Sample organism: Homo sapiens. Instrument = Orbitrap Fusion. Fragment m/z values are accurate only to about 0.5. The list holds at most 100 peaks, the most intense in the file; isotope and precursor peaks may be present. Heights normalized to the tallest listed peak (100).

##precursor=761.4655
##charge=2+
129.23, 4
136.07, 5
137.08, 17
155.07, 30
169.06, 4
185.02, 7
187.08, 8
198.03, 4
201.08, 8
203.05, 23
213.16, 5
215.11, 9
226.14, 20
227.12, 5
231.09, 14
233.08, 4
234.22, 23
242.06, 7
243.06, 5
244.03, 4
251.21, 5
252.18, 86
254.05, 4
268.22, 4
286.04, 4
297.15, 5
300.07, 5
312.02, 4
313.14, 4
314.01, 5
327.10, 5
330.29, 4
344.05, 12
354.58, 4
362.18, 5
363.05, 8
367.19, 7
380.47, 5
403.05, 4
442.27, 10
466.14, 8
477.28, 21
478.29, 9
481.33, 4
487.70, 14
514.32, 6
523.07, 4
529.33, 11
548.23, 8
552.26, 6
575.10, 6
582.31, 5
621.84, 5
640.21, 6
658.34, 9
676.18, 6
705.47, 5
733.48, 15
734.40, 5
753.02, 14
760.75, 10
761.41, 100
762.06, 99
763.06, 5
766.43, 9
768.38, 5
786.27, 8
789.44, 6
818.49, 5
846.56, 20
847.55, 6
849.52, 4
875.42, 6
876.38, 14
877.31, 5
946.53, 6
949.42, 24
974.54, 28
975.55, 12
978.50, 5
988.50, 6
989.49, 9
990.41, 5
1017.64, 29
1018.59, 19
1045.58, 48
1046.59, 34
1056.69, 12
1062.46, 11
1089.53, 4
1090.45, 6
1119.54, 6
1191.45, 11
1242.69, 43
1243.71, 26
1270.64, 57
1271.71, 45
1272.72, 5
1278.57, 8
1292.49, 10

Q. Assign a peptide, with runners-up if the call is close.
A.
1. SVLR[Label:13C(6)15N(4)]PAVLQAPQPK[Label:13C(6)15N(2)] | very strong

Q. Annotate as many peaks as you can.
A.
y1-H2O	137.08
y1	155.07
b2-H2O	169.06
b2	187.08
y2-H2O	234.22
y2	252.18
b3	300.07
y3-H2O	362.18
b7 2+	367.19
b4	466.14
y4	477.28
y4 iso1	478.29
y5	548.23
y6-H2O	658.34
a7	705.47
b7	733.48
b7 iso1	734.40
y7	789.44
a8	818.49
b8	846.56
b8 iso1	847.55
a9	946.53
b9	974.54
b9 iso1	975.55
b10	1045.58
b10 iso1	1046.59
y10	1056.69
b12	1270.64
b12 iso1	1271.71

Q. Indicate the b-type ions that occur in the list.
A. b2, b3, b4, b7, b8, b9, b10 and b12.